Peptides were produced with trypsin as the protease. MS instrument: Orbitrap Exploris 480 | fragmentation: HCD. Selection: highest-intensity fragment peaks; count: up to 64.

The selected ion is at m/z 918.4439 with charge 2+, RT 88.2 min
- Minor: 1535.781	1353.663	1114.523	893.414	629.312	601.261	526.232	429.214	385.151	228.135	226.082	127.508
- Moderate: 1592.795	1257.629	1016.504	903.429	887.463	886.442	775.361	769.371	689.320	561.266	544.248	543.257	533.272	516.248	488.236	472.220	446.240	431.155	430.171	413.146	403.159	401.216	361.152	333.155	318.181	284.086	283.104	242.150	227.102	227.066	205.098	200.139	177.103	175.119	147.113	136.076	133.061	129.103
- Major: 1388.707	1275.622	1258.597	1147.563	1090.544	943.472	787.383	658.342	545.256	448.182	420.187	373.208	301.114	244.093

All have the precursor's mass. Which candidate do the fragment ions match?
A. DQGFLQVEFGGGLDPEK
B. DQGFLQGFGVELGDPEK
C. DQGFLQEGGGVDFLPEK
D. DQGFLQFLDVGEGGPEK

DQGFLQGFGVELGDPEK, listed as B. b and y ions matched in the spectrum: 14 for A, 19 for B, 12 for C and 12 for D.

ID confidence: 99%
Annotated peaks:
147.11  y1
373.21  y3
488.24  y4
545.26  y5
658.34  y6
787.38  y7
943.47  y9
1090.54  y10
1147.56  y11
1275.62  y12
1388.71  y13
1535.78  y14
1592.80  y15
244.09  b2
301.11  b3
448.18  b4
561.27  b5
689.32  b6
893.41  b8
129.10  y1-H2O
769.37  y7-H2O
1258.60  y12-NH3
629.31  y12-H2O(2+)
226.08  b2-H2O
227.07  b2-NH3
283.10  b3-H2O
284.09  b3-NH3
430.17  b4-H2O
431.16  b4-NH3
543.26  b5-H2O
420.19  a4
533.27  a5
177.10  internal-GF-CO
205.10  internal-GF
227.10  internal-PE
242.15  internal-LQ
318.18  internal-GFL
333.16  internal-QGF
446.24  internal-QGFL